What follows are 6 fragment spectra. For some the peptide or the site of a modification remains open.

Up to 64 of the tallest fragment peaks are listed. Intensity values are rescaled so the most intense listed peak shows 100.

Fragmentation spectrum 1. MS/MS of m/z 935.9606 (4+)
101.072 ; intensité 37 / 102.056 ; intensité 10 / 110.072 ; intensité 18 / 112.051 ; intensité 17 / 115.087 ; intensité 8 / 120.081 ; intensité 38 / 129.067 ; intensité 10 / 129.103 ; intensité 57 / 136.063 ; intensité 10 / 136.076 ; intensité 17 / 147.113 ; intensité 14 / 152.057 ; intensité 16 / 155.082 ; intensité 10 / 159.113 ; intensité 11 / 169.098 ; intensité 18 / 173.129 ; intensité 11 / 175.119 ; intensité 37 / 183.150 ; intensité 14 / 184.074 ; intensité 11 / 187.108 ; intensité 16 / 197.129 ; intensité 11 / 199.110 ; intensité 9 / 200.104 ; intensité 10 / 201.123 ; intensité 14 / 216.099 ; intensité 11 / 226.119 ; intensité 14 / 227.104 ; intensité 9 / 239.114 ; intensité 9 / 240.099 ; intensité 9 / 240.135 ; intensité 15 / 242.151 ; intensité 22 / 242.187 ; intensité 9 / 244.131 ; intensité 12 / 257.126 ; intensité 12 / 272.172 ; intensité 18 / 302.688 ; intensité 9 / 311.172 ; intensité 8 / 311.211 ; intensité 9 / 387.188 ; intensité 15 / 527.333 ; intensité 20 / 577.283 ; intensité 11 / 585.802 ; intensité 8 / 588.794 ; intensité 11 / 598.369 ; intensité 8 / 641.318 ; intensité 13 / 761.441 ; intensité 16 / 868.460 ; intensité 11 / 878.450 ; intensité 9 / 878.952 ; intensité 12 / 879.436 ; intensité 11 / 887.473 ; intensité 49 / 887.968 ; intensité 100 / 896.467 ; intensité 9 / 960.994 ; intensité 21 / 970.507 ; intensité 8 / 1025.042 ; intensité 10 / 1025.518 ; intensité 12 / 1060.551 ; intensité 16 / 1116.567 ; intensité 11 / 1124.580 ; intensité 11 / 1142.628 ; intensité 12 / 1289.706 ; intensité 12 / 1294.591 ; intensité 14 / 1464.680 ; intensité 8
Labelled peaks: 175.119 [y1 +R], 527.333 [y5], 598.369 [y6 +A], 761.441 [y7 +Y], 201.123 [b2 +LS], 1025.518 [b9], 577.283 [b10^2 +Q], 641.318 [b11^2 +Q], 868.460 [y16-H3PO4^2], 960.994 [y18-H3PO4^2], 1025.042 [y19-H3PO4^2], 1060.551 [y20-H3PO4^2], 1124.580 [y21-H3PO4^2], 311.172 [b3-H2O], 879.436 [b8-H2O], 173.129 [a2], 257.126 [AQG internal], 101.072 [immonium Q], 110.072 [immonium H], 136.076 [immonium Y]
Candidates: {"LSQQTTHTQQQIQAQGQSYSRPTST[Phospho]LYAPIAAR isolated at M+1": "30%", "LSQQTTHTQQQIQAQGQSYSRPTS[Phospho]TLYAPIAAR isolated at M+1": "20%", "LSQQTTHTQQQIQAQGQS[Phospho]YSRPTSTLYAPIAAR isolated at M+1": "15%", "LSQQTTHTQQQIQAQGQSYS[Phospho]RPTSTLYAPIAAR isolated at M+1": "10%", "another sequence or form": "25%"}
From protein: MAP kinase activator (NCU06593, Q7S9S2) | Taxon: Neurospora crassa | Neutral mass: 3739.813 Da (M+1 peak)

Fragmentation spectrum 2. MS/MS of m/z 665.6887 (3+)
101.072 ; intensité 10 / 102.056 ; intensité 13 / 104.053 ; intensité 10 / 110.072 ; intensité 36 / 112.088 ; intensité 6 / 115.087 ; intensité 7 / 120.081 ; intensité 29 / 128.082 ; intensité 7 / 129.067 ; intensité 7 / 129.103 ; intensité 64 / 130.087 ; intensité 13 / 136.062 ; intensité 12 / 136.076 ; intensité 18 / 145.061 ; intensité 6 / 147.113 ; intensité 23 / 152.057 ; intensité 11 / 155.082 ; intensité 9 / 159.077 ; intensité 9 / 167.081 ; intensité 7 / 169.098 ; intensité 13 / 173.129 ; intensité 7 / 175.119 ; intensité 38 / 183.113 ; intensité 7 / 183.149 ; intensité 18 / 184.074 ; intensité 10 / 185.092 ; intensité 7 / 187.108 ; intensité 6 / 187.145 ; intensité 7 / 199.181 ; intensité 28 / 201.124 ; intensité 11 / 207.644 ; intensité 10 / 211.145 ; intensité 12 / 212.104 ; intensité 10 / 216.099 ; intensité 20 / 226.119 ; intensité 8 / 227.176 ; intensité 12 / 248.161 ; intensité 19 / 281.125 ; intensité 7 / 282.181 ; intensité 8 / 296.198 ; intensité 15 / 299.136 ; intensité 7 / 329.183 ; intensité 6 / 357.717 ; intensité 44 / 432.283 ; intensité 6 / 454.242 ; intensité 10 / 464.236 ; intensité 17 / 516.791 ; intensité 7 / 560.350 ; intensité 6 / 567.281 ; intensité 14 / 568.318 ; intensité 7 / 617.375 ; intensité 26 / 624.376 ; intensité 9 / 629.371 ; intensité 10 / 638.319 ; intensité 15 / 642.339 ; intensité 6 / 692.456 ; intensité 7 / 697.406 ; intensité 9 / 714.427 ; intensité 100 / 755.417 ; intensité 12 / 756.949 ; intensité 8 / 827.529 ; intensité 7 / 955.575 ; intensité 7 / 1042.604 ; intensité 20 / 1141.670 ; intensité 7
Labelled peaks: 175.119 [y1 +R], 560.350 [y5], 617.375 [y6 +G], 714.427 [y7 +P], 357.717 [y7^2], 955.575 [y10 +GAL], 1042.604 [y11 +S], 1141.670 [y12 +V], 227.176 [b2 +IL], 697.406 [y7-NH3], 296.198 [b3-H3PO4], 624.376 [b6-H3PO4], 755.417 [b7-H3PO4], 199.181 [a2], 212.104 [PGG internal], 216.099 [SGA internal], 282.181 [ALP internal], 299.136 [PGGS internal], 329.183 [LSQ internal], 101.072 [immonium Q], 104.053 [immonium M], 112.088 [immonium R-NH3]
Candidates: {"ILS[Phospho]LSQMVSGALPGGSIKR isolated at M+1": "60%", "ILSLS[Phospho]QMVSGALPGGSIKR isolated at M+1": "35%"}
From protein: Transport protein USO1 (NCU03578, Q1K4S8) | Taxon: Neurospora crassa | Neutral mass: 1994.044 Da (M+1 peak)

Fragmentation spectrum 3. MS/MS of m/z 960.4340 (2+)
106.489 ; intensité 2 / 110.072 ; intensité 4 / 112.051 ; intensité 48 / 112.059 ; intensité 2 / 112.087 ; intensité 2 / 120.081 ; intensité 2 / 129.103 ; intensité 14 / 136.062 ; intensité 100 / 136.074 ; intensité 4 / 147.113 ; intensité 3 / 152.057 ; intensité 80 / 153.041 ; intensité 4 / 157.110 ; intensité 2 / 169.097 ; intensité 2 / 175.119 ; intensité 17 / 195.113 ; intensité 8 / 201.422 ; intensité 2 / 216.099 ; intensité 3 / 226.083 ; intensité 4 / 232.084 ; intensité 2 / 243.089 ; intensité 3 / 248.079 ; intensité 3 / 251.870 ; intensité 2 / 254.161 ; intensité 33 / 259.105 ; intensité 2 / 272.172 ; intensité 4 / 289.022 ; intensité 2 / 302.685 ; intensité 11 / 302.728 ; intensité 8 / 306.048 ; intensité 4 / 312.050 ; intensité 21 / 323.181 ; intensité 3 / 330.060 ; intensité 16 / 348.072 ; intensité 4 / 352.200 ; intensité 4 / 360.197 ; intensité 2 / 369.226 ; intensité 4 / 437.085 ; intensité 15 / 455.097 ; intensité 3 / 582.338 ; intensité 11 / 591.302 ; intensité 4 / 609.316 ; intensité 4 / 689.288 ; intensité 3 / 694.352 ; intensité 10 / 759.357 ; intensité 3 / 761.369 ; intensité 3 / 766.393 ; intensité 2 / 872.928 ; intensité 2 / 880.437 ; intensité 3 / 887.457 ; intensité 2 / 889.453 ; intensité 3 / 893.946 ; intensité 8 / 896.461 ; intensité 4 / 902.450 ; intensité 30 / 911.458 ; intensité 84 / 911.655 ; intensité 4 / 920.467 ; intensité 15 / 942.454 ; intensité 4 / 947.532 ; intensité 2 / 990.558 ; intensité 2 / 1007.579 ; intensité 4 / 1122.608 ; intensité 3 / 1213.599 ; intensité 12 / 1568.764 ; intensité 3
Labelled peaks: 175.119 [y1 +R], 272.172 [y2 +P], 369.226 [y3 +P], 942.454 [y8], 254.161 [b2 +RP], 157.110 [y1-H2O], 352.200 [y3-NH3], 323.181 [b3-H3PO4], 110.072 [immonium H], 112.087 [immonium R-NH3]
Candidates: {"RPS[Phospho]GMRPDPDSHHPPR isolated at M+1": "60%", "RPS[Phospho]NATPPSSSQNFPPR": "15%", "another sequence or form": "25%"}
Neutral mass: 1918.853 Da (M+1 peak)

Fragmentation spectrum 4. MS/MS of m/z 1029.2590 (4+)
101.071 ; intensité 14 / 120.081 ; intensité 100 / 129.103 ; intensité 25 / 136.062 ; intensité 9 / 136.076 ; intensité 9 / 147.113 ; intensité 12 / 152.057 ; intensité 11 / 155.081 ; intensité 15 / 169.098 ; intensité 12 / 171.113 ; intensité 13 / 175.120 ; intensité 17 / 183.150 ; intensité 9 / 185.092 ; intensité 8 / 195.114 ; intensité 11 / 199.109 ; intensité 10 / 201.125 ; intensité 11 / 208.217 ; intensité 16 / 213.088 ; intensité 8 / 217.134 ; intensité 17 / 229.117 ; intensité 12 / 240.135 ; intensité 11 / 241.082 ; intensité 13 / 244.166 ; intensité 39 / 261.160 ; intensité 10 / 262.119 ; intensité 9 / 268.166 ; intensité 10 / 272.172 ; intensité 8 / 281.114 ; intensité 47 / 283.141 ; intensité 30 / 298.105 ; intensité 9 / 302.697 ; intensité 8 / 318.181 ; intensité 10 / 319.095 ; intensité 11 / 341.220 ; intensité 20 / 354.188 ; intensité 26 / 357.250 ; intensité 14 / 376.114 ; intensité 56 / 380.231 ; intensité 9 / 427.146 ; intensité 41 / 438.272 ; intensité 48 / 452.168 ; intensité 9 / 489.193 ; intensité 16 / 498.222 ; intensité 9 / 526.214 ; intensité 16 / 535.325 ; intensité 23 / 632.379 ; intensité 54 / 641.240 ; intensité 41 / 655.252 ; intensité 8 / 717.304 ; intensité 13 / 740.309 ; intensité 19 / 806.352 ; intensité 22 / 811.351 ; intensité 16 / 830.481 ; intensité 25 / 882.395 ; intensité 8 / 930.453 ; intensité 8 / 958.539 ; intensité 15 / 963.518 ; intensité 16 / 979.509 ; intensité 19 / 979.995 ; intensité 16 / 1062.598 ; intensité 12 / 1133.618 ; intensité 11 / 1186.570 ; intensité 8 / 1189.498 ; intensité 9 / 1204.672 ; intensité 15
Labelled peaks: 147.113 [y1 +K], 244.166 [y2 +P], 341.220 [y3 +P], 171.113 [y3^2], 438.272 [y4 +P], 535.325 [y5 +P], 268.166 [y5^2], 632.379 [y6 +P], 830.481 [y8 +PT], 958.539 [y10 +GA], 452.168 [b3 +RNT[Phospho]], 806.352 [b7], 129.103 [y1-H2O], 354.188 [b3-H3PO4], 717.304 [b6-H2O], 1186.570 [b11-H3PO4], 283.141 [PGQ internal], 101.071 [immonium Q], 120.081 [immonium F]
Candidates: {"RNT[Phospho]PSVAPLTS[Phospho]PFPGQPGIASPPPAGPFQQGAPTPPPPPK isolated at M+1": "60%", "RNT[Phospho]PSVAPLTSPFPGQPGIAS[Phospho]PPPAGPFQQGAPTPPPPPK isolated at M+1": "10%", "RNT[Phospho]PSVAPLT[Phospho]SPFPGQPGIASPPPAGPFQQGAPTPPPPPK isolated at M+1": "10%", "RNT[Phospho]PS[Phospho]VAPLTSPFPGQPGIASPPPAGPFQQGAPTPPPPPK isolated at M+1": "5%"}
From protein: Protein transport protein sec31 (sec31, Q873A1) | Taxon: Neurospora crassa | Neutral mass: 4113.007 Da (M+1 peak)

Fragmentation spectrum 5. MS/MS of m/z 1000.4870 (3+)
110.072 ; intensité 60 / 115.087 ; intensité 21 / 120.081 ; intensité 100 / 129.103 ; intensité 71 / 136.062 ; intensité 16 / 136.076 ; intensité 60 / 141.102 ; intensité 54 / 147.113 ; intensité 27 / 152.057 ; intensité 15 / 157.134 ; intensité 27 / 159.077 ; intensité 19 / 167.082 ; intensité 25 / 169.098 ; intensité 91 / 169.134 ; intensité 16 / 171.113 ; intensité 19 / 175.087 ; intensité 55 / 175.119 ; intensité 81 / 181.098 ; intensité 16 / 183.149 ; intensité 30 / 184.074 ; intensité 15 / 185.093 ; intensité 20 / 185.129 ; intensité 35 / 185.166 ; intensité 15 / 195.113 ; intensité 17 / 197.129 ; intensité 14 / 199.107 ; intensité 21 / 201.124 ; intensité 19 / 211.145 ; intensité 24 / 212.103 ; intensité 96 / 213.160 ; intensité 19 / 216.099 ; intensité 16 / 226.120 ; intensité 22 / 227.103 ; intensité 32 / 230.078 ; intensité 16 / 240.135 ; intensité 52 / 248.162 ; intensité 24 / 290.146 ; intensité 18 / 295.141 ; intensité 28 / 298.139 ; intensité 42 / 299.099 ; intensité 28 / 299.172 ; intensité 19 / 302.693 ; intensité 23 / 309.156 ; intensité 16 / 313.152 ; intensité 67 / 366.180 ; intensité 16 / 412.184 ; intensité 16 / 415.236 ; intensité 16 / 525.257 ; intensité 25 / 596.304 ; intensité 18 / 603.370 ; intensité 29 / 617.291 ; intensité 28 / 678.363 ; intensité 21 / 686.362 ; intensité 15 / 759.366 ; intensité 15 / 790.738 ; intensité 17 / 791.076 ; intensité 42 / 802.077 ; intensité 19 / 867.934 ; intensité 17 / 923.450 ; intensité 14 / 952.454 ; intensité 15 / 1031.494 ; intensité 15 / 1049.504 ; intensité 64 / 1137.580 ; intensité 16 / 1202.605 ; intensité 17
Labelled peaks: 175.119 [y1 +R], 290.146 [y2 +D], 617.291 [y5 +PTE], 952.454 [y8 +PHT], 1049.504 [y9 +P], 525.257 [y9^2], 185.129 [b2 +LA], 1031.494 [y9-H2O], 867.934 [y16-H3PO4^2], 1202.605 [y22-H3PO4^2], 157.134 [a2], 295.141 [PNT-H2O internal], 313.152 [PNT internal], 110.072 [immonium H], 120.081 [immonium F]
Candidates: {"LAPNTPPSLFQPAPSHIT[Phospho]PPHTPTEDR isolated at M+1": "70%", "LAPNTPPSLFQPAPS[Phospho]HITPPHTPTEDR isolated at M+1": "15%", "another sequence or form": "15%"}
From protein: Trehalose phosphate synthase (NCU00793, Q7SFT8) | Taxon: Neurospora crassa | Neutral mass: 2998.439 Da (M+1 peak)

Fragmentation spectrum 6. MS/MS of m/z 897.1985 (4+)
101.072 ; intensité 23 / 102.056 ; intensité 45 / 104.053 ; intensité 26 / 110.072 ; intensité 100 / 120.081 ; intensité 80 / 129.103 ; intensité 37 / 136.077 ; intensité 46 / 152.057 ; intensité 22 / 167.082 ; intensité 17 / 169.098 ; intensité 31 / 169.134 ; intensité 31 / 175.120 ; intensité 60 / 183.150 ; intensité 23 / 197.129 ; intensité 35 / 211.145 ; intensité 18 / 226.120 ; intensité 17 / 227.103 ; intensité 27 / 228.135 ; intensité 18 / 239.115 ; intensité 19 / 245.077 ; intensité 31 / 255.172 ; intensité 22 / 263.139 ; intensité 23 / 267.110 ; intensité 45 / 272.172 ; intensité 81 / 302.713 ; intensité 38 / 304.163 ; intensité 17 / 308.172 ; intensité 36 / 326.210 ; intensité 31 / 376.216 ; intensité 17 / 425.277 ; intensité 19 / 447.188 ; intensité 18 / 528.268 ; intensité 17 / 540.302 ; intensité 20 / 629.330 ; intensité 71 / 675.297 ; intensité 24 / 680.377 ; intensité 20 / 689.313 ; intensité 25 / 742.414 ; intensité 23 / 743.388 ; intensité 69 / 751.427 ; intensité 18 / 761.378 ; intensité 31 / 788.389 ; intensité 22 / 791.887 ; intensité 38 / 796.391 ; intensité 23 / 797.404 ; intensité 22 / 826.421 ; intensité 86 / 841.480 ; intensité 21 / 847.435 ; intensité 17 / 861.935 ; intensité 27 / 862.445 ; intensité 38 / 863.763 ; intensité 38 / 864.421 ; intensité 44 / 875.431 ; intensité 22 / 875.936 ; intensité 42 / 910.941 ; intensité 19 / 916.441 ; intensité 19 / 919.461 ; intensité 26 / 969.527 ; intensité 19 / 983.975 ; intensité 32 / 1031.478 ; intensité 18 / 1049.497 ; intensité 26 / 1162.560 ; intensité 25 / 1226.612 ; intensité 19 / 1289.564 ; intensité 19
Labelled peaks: 175.120 [y1 +R], 304.163 [y2 +E], 629.330 [y5 +PEV], 742.414 [y6 +I], 841.480 [y7 +V], 267.110 [b2 +EH], 540.302 [y9-H2O^2], 983.975 [b19-H3PO4^2], 102.056 [a1], 239.115 [a2], 228.135 [VGA internal], 680.377 [PVVQQQ internal], 101.072 [immonium Q], 110.072 [immonium H], 120.081 [immonium F]
Candidates: {"EHS[Phospho]LSQARS[Phospho]PPVVGAVFAAPVVQQQVIPEVER isolated at M+1": "50%", "EHSLS[Phospho]QARS[Phospho]PPVVGAVFAAPVVQQQVIPEVER isolated at M+1": "25%", "EHS[Phospho]LS[Phospho]QARSPPVVGAVFAAPVVQQQVIPEVER isolated at M+1": "15%"}
From protein: non-specific serine/threonine protein kinase (stk-38, Q7SBC1) | Taxon: Neurospora crassa | Neutral mass: 3584.765 Da (M+1 peak)

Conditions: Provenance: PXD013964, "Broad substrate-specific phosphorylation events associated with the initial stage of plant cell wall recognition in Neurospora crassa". The material is from Neurospora crassa. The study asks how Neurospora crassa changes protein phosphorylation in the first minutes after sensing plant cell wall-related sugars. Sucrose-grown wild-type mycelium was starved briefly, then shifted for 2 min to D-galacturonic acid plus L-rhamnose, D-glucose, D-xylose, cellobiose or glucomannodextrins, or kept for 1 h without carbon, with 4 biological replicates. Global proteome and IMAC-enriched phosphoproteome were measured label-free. Enzyme: trypsin. MS instrument: Q Exactive.